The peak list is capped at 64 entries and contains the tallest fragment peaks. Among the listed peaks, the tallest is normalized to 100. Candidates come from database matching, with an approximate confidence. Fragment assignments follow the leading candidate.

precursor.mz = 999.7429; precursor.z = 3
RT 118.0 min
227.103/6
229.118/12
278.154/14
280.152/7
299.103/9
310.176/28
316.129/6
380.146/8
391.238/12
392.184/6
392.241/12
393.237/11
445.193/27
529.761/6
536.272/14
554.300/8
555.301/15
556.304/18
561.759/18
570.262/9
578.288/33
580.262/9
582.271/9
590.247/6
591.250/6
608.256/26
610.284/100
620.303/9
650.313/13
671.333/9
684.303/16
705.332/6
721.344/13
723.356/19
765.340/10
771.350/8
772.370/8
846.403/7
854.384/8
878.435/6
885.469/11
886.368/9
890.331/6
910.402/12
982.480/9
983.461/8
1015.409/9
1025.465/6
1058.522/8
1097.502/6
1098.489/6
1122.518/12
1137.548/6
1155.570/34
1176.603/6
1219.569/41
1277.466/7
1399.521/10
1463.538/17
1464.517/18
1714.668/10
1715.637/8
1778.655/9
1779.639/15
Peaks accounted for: 227.103: b4-NH3++; 310.176: y2; 529.761: y9-CH4SO++; 536.272: y4; 561.759: y9++; 570.262: internal PPM(ox)ID; 578.288: y10-CH4SO++; 610.284: y10++; 650.313: y5; 684.303: internal PPM(ox)IDN; 765.340: y6; 878.435: y7; 886.368: b7; 1015.409: b8; 1025.465: y8; 1058.522: y9-CH4SO; 1122.518: y9; 1155.570: y10-CH4SO; 1219.569: y10; 1277.466: b10; 1463.538: b12; 1778.655: b14
Proposed sequence: KPEDWDDEM(ox)DGEWEPPM(ox)IDNPEYK [almost certain, 99%]
PTMs: oxidation on M9 and oxidation on M17; Calculated monoisotopic mass: 2996.2004 Da; Precursor mass error: +2.1 ppm; Matched intensity: 48%; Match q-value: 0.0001; From protein: Calreticulin (crt-1, P27798); Species: Caenorhabditis elegans

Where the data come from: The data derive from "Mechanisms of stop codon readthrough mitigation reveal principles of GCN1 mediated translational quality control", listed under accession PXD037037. The study covers Caenorhabditis elegans and Homo sapiens. Cleavage enzyme: trypsin. The peptide ions were fragmented by HCD; the mass spectrometer was Q Exactive HF.